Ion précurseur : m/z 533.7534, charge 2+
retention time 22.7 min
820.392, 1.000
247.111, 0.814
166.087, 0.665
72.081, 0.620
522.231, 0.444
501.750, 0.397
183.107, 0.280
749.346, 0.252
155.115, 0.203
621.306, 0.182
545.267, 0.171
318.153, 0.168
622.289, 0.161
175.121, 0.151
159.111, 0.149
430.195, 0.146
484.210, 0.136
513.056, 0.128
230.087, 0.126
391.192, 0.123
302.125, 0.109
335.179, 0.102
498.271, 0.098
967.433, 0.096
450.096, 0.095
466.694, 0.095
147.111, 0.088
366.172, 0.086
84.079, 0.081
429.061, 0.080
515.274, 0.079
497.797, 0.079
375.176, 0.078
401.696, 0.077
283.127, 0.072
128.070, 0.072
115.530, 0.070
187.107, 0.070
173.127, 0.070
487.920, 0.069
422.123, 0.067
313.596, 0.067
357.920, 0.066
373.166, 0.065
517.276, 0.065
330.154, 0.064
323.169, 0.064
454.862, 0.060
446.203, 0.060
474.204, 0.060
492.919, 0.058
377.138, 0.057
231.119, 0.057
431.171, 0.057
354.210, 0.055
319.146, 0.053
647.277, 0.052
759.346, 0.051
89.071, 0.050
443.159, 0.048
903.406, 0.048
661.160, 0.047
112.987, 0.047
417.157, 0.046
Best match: VM[Oxidation]AQVMSER
Confidence: almost certain
PTMs: oxidation on M2 | Molecular formula: C42H75N13O15S2 | Share of listed intensity explained: 46% | Stretches of unproven order: S7-E8
Fragment matches:
| m/z | ion |
|---|---|
| 72.08 | Imm-V |
| 175.12 | y1 |
| 247.11 | b2 |
| 318.15 | b3 |
| 366.17 | y6-H2O^2 |
| 391.19 | y3 |
| 401.70 | y7-H2O^2 |
| 446.20 | b4 |
| 517.28 | a5 |
| 522.23 | y4 |
| 545.27 | b5 |
| 621.31 | y5 |
| 749.35 | y6 |
| 820.39 | y7 |
| 967.43 | y8 |

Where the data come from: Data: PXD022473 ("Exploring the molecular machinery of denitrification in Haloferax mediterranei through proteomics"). The sample comes from Haloferax mediterranei ATCC 33500. The sample: strain: R-4 (ATCC 33500); material: membrane fraction (detergent micelles); genotype: wild type; treatment: anaerobic with 50 mM nitrate (denitrifying); time: 6 days anaerobic incubation; medium: 20% salt water with 0.5% yeast extract; extract: Triton X-100 solubilised membrane proteins; method: reversed-phase peptide LC, positive ESI QTOF, Auto MS/MS. The proteins underwent trypsin digestion. Fragmentation was carried out by CID.